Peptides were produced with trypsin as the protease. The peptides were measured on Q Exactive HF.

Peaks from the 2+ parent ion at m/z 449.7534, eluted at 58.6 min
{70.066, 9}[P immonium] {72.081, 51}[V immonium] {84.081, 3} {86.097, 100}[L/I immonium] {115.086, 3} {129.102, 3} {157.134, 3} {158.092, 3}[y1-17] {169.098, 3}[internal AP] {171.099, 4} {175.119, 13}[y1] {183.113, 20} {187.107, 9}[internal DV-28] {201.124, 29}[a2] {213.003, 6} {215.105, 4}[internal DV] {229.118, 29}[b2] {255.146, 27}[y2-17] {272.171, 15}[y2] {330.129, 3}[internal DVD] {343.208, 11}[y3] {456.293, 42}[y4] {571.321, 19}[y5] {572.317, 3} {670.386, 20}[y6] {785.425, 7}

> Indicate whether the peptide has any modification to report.
None to report.

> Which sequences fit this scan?
LDVDLAPR
Estimated probability: 0.99